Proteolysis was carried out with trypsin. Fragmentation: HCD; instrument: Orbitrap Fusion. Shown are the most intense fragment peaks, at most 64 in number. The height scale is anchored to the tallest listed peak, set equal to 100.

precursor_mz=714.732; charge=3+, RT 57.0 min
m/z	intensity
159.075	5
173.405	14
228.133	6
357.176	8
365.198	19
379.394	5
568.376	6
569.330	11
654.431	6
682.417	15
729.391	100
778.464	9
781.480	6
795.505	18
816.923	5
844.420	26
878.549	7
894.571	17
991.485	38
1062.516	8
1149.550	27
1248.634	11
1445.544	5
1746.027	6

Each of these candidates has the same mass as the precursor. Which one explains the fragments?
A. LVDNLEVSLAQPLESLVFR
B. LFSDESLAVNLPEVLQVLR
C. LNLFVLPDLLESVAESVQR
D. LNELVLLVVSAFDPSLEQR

Best fit: D
b and y ions that find a matching peak: 0 for A, 0 for B, 1 for C and 13 for D.

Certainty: confident, 99%
Peaks accounted for:
m/z 729.391: y6+
m/z 365.198: y6++
m/z 844.420: y7+
m/z 991.485: y8+
m/z 1062.516: y9+
m/z 1149.550: y10+
m/z 1248.634: y11+
m/z 228.133: b2+
m/z 357.176: b3+
m/z 569.330: b5+
m/z 682.417: b6+
m/z 795.505: b7+
m/z 894.571: b8+
m/z 778.464: b7-NH3+
m/z 159.075: int SA